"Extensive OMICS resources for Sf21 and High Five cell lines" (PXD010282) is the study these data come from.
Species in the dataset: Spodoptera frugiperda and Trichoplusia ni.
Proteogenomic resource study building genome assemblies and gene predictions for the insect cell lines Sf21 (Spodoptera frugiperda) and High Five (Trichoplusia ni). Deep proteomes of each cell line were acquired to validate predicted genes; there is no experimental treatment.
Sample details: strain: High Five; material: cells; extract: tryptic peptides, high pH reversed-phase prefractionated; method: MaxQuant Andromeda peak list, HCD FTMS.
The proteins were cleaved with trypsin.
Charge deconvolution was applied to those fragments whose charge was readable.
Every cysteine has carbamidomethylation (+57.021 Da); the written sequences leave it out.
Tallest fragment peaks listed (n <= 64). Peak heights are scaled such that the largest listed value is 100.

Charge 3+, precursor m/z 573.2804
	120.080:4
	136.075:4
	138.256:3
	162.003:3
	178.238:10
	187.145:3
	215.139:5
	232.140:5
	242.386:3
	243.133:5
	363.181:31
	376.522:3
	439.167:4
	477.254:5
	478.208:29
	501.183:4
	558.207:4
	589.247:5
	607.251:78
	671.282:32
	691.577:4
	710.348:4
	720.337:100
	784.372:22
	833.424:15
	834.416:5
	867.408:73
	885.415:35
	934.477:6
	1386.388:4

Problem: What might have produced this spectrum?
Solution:
* M(+15.99)SHEGILTILEDMGR - 99%

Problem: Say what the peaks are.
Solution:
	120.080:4 [?]
	136.075:4 [?]
	138.256:3 [?]
	162.003:3 [?]
	178.238:10 [?]
	187.145:3 [internal LT-CO]
	215.139:5 [internal LT]
	232.140:5 [y2]
	242.386:3 [?]
	243.133:5 [internal LE]
	363.181:31 [y3]
	376.522:3 [?]
	439.167:4 [?]
	477.254:5 [?]
	478.208:29 [y4]
	501.183:4 [b4]
	558.207:4 [b5]
	589.247:5 [y5-H2O]
	607.251:78 [y5]
	671.282:32 [b6]
	691.577:4 [?]
	710.348:4 [?]
	720.337:100 [y6]
	784.372:22 [b7]
	833.424:15 [y7]
	834.416:5 [?]
	867.408:73 [b8-H2O]
	885.415:35 [b8]
	934.477:6 [y8]
	1386.388:4 [?]

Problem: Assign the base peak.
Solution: The annotation at m/z 720.337 is y6, which stands for the last 6 residues (LEDMGR), charge 1+.

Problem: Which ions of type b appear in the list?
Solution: b4, b5, b6, b7 and b8.

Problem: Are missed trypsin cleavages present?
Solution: No.

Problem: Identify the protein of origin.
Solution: Vacuolar protein-sorting-associated protein 25 (LOC113501516, A0A7E5WCQ0, Trichoplusia ni), residues 68 to 82.